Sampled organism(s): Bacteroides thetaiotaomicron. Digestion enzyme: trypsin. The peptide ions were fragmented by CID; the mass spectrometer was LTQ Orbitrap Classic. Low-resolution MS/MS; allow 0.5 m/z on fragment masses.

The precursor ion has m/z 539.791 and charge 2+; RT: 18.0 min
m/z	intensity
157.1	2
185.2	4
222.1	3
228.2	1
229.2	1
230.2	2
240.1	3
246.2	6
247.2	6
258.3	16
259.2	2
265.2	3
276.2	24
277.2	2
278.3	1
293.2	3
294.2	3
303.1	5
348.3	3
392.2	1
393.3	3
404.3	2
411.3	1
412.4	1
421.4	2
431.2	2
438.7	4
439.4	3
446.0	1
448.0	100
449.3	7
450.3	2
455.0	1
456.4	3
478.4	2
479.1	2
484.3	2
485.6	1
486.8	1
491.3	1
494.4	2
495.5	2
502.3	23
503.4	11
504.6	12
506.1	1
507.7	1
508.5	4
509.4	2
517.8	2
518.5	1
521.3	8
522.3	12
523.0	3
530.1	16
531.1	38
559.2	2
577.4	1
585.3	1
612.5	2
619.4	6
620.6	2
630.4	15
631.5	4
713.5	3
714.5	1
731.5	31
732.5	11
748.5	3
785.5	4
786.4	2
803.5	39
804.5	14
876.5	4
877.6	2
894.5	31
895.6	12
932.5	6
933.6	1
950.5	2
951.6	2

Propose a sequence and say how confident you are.
ALYTKPEEK, high, 99%

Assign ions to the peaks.
- y2 +EK, 276.2
- y4 +PE, 502.3
- y5 +K, 630.4
- y6 +T, 731.5
- y7 +Y, 894.5
- y7²⁺, 448.0
- y8²⁺ +L, 504.6
- b2 +AL, 185.2
- b3 +Y, 348.3
- b4 +T, 449.3
- b7 +KPE, 803.5
- b8 +E, 932.5
- y4-H2O, 484.3
- y6-H2O, 713.5
- y7-H2O, 876.5
- b7-H2O, 785.5
- a2, 157.1
- precursor-H2O²⁺, 531.1
- b4 13C, 450.3
- y5 13C, 631.5
- y6 13C, 732.5
- b7 13C, 804.5
- y7-H2O 13C, 877.6
- y7 13C, 895.6
- b8 13C, 933.6

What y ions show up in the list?
y2, y4, y5, y6, y7 and y8.

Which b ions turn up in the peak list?
b2, b3, b4, b7 and b8.